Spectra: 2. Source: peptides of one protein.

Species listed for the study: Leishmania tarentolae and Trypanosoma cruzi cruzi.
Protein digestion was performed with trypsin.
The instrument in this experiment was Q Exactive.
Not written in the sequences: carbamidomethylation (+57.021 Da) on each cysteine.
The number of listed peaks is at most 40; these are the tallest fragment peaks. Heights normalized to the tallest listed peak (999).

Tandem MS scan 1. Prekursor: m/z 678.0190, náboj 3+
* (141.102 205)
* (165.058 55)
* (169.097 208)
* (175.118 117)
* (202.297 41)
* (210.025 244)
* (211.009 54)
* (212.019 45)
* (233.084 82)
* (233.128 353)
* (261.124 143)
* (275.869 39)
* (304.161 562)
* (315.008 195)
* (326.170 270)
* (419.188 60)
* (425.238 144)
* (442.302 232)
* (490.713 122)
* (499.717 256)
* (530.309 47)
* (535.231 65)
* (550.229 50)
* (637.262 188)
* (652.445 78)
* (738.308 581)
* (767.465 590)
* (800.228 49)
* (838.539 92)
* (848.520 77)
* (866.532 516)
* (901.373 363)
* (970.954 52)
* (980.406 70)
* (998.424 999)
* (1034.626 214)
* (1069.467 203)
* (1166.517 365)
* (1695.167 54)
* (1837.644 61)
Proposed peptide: KVTLPLDVPAPYTSMDER - secure
Fragment matches:
m/z 175.118: y1
m/z 304.161: y2
m/z 419.188: y3
m/z 550.229: y4
m/z 637.262: y5
m/z 738.308: y6
m/z 901.373: y7
m/z 998.424: y8
m/z 499.717: y8^2+
m/z 1069.467: y9
m/z 535.231: y9^2+
m/z 1166.517: y10
m/z 442.302: b4
m/z 652.445: b6
m/z 767.465: b7
m/z 866.532: b8
m/z 1034.626: b10
m/z 980.406: y8-H2O
m/z 490.713: y8-H2O^2+
m/z 848.520: b8-H2O
m/z 838.539: a8
m/z 141.102: int PA-CO
m/z 169.097: int PA
m/z 233.128: int PY-CO
m/z 261.124: int PY
m/z 326.170: int PLD
m/z 425.238: int PLDV

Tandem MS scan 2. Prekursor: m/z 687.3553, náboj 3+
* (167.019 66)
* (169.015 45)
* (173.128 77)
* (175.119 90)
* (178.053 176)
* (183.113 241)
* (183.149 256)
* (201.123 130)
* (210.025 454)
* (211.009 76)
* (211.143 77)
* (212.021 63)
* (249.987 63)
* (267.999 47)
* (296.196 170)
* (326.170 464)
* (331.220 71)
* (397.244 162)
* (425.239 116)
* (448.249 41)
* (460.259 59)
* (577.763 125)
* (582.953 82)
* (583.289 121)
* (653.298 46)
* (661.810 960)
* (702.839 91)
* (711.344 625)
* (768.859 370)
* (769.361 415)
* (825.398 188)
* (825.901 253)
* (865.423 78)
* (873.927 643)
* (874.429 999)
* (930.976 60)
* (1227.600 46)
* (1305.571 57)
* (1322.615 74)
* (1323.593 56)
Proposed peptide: VTLPLDVPAPYTSMDERR - secure
Fragment matches:
m/z 175.119: y1
m/z 331.220: y2
m/z 460.259: y3
m/z 577.763: y9^2+
m/z 1322.615: y11
m/z 661.810: y11^2+
m/z 711.344: y12^2+
m/z 768.859: y13^2+
m/z 825.398: y14^2+
m/z 873.927: y15^2+
m/z 582.953: y15^3+
m/z 201.123: b2
m/z 653.298: y11-NH3^2+
m/z 183.113: b2-H2O
m/z 296.196: b3-H2O
m/z 173.128: a2
m/z 183.149: int LP-CO
m/z 211.143: int LP
m/z 326.170: int PLD
m/z 425.239: int PLDV
m/z 583.289: y15^3+ isotope
m/z 769.361: y13^2+ isotope
m/z 825.901: y14^2+ isotope
m/z 874.429: y15^2+ isotope

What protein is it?
Uncharacterized protein (C3747_22g313, A0A2V2X822, Trypanosoma cruzi).

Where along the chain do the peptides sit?
KVTLPLDVPAPYTSMDER (221-238), VTLPLDVPAPYTSMDERR (222-239).

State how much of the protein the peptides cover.
Out of 293 residues, 19; that is 6%.